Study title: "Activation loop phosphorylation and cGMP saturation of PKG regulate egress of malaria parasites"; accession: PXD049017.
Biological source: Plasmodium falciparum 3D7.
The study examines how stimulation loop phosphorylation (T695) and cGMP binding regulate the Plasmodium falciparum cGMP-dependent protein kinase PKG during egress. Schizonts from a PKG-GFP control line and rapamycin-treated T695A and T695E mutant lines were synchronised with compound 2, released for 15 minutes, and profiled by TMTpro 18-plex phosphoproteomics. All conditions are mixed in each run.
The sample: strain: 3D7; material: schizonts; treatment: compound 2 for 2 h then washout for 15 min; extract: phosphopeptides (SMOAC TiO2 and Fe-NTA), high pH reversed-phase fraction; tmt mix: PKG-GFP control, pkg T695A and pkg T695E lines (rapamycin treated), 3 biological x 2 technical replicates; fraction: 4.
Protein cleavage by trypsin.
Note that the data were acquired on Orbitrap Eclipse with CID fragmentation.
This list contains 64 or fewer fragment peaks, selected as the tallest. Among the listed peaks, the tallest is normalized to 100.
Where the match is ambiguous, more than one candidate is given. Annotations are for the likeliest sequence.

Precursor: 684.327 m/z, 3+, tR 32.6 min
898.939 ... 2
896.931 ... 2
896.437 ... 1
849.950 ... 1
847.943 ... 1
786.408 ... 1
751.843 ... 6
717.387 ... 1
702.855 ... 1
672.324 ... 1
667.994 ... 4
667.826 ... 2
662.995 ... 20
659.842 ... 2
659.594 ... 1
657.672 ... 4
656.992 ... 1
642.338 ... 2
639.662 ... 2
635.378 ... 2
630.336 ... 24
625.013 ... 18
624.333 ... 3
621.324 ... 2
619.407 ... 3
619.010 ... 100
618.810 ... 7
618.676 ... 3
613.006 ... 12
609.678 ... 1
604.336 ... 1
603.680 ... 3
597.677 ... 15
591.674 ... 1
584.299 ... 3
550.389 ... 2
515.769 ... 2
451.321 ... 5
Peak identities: [(451.321, "y1"), (550.389, "y2"), (717.387, "y3"), (515.769, "b6^2+"), (584.299, "b7^2+"), (619.407, "y3-H3PO4"), (786.408, "y4-H3PO4"), (618.810, "b8-H3PO4^2+"), (751.843, "b10-H3PO4^2+"), (662.995, "prec-CH4SO^3+")]
Match: [TMTpro]-AYM[Oxidation]TSRHS[Phospho]S[Phospho]VK[TMTpro]
Match confidence: good, 90%
Lower-ranked matches: -
Elemental formula: C69[13C]14H139N19[15N]4O30P2S | Calculated monoisotopic mass: 2049.9605 Da | Explained intensity: 19% | Backbone bonds with an ion: 5 of 10 | Precursor neutral mass: 2049.959 Da